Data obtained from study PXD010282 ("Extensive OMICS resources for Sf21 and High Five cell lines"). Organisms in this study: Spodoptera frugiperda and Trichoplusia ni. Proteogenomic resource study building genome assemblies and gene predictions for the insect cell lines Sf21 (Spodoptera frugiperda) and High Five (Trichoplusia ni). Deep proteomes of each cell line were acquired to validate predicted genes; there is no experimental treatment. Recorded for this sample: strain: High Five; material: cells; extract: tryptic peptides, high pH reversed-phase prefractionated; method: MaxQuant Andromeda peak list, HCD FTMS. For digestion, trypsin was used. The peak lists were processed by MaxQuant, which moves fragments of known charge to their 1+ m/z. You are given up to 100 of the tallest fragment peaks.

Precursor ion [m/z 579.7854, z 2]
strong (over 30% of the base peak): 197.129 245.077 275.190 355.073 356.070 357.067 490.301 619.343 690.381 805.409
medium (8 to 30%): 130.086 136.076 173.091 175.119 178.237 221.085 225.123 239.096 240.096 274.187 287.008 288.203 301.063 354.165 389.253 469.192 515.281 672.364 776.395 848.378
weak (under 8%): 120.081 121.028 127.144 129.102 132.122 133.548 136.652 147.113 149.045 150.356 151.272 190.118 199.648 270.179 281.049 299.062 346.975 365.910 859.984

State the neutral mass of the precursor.
1157.556 Da, found by subtracting 1.00728 from the m/z and multiplying the difference by 2.

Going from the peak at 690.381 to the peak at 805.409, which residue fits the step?
The gap amounts to 115.028; the matching residue is aspartate (D) at residue mass 115.027.

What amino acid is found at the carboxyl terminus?
It is arginine (R).

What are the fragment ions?
y1+ = 175.119; y2+ = 288.203; y3+ = 389.253; y4+ = 490.301; y5+ = 619.343; y6+ = 690.381; y7+ = 805.409; b2+ = 225.123; b3+ = 354.165; b4+ = 469.192; y6-H2O+ = 672.364; a2+ = 197.129; int ED = 245.077

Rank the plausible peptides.
(pyro)-QLEDAETTLR, 99%

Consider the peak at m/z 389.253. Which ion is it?
At m/z 389.253: y3+, corresponding to the last 3 residues (TLR), charge 1+.

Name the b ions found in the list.
b2, b3 and b4.

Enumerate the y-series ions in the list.
y1, y2, y3, y4, y5, y6 and y7.